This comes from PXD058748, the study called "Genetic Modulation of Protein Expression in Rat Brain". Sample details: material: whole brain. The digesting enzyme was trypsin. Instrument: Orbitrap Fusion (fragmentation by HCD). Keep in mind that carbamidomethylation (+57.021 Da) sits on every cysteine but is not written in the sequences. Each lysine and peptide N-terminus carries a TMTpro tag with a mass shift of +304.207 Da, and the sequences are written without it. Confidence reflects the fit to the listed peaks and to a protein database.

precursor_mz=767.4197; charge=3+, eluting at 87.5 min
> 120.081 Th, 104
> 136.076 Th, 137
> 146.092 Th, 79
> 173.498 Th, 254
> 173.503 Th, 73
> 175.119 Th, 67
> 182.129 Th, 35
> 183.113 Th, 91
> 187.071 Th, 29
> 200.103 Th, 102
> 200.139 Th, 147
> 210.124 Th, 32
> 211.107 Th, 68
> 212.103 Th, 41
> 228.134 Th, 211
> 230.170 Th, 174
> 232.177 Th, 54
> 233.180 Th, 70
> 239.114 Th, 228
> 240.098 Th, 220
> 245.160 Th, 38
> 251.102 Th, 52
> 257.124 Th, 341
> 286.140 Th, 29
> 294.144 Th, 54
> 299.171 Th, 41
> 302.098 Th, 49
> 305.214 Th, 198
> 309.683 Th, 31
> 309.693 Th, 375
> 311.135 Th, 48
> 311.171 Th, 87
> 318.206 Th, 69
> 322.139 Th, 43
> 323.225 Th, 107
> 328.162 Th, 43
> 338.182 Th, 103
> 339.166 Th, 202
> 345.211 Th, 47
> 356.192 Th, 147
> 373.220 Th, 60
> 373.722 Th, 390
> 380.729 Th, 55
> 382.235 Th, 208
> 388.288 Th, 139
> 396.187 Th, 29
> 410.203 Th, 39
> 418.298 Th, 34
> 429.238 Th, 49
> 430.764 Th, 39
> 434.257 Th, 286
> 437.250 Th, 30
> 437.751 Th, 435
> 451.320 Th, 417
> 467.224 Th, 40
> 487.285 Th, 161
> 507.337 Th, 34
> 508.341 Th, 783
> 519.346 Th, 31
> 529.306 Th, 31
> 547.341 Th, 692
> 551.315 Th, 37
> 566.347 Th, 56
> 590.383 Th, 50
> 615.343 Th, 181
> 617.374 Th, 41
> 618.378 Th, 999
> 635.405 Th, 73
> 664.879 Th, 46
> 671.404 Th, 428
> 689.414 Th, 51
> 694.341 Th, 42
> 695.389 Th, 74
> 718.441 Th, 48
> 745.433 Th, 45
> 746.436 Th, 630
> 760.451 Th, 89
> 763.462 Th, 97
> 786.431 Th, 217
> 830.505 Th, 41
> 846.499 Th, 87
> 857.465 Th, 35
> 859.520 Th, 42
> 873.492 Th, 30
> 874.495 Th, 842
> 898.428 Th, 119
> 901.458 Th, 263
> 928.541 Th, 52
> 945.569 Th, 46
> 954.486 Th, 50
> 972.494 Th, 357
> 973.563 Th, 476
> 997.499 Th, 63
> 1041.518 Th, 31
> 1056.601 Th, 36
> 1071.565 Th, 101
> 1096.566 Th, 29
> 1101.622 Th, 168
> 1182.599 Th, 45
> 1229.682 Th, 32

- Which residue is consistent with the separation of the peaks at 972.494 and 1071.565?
  They sit 99.071 apart, and that matches valine (V) (residue mass 99.068).

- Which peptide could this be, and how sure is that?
  ELAQQVQQVADDYGK (99%)

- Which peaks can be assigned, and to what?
  451.320 → y1
508.341 → y2
671.404 → y3
786.431 → y4
901.458 → y5
972.494 → y6
1071.565 → y7
434.257 → b1
547.341 → b2
618.378 → b3
746.436 → b4
874.495 → b5
973.563 → b6
1101.622 → b7
1229.682 → b8
954.486 → y6-H2O
1182.599 → y8-NH3
857.465 → b5-NH3
519.346 → a2
590.383 → a3
718.441 → a4
846.499 → a5
945.569 → a6
187.071 → internal AD
200.103 → internal AQ
200.139 → internal QV-CO
228.134 → internal QV
257.124 → internal QQ
286.140 → internal VAD
299.171 → internal QVA
302.098 → internal ADD
328.162 → internal AQQ
356.192 → internal QQV
136.076 → imm. Y
305.214 → whole tag

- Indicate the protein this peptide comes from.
  RNA helicase (Ddx17, A6HSS3), residues 176 to 190.